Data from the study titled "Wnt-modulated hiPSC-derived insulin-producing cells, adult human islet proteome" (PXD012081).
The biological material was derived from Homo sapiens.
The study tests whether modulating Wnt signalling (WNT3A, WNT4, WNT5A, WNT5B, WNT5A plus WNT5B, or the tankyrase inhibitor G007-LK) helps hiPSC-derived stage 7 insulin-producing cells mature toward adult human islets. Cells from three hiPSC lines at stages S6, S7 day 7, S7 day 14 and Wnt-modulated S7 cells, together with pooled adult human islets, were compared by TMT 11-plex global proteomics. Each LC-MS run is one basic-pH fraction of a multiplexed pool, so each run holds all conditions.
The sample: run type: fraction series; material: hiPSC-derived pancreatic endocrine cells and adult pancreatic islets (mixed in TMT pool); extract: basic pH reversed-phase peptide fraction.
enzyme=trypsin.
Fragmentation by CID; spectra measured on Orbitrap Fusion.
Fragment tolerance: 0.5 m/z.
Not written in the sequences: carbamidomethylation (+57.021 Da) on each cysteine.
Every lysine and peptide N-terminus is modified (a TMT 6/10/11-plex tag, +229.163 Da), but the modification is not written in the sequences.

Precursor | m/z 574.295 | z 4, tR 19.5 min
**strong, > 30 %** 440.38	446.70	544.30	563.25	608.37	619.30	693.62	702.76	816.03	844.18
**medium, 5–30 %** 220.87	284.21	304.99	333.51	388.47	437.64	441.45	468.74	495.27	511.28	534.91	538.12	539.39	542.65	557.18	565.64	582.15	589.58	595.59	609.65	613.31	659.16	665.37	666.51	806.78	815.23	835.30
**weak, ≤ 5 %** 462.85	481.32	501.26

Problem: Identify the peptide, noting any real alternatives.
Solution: NHAGGQRPDPGSPEGPAPPAR, confident, 99%

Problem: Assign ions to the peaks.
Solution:
- 220.87: y4 2+
- 304.99: y6 2+ or b4 2+
- 333.51: y7 2+ or b5 2+
- 440.38: y4
- 441.45: y4 isotope
- 446.70: y9 2+
- 468.74: b12 3+
- 481.32: b2
- 511.28: y5
- 595.59: b16 3+
- 608.37: y6
- 619.30: b17 3+
- 665.37: y7
- 702.76: b12 2+
- 815.23: y16 2+ or b14 2+
- 844.18: b15 2+

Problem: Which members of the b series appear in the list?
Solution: b2, b12, b15, b16 and b17.

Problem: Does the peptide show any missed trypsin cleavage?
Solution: Missed cleavages: none.